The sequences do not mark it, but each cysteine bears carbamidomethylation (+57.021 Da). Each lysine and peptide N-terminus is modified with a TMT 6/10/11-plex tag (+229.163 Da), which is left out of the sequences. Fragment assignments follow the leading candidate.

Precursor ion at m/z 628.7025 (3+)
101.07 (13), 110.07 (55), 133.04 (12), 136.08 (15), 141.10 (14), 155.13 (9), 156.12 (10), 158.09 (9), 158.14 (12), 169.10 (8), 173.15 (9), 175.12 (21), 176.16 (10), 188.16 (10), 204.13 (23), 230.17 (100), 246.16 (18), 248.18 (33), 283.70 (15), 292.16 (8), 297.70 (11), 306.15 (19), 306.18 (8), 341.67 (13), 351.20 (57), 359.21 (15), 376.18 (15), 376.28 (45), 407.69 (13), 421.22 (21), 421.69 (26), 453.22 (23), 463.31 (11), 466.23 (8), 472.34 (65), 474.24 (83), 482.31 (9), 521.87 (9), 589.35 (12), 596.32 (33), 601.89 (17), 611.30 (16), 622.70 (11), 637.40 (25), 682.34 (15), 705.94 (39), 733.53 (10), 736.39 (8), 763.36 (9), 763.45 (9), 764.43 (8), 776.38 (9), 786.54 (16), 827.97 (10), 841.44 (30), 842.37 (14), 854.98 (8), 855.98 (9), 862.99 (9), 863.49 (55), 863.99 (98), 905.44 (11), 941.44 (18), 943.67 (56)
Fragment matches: H immonium 110.07, C(cam) immonium 133.04, intact tag 230.17, b3²⁺ 306.15, b4²⁺ 341.67, b1 359.21, y1 376.28, b5²⁺ 421.69, y4²⁺ 472.34, b2 474.24, y5²⁺ 521.87, y6²⁺ 601.89, b3 611.30, precursor-H2O³⁺ 622.70, y7²⁺ 637.40, b4 682.34, y8²⁺ 705.94, y2 733.53, y9²⁺ 763.45, b5 842.37, b6 941.44, y4 943.67
Possible sequences:
  EDHACVPLKK, near certain, 99%
Theoretical neutral mass: 1883.0907 Da; Precursor mass error: -2.7 ppm; Protein match: Elongation factor 2 (EF2, I0CF14); Neutral mass: 1883.086 Da; Cleavage: one end was not made by the enzyme; Order not shown by the fragments: P7-L8

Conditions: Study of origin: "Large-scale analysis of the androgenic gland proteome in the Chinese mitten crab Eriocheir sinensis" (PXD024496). The sample was prepared from Eriocheir sinensis. The sample was digested using trypsin. Note that the data were acquired on Q Exactive HF with HCD fragmentation.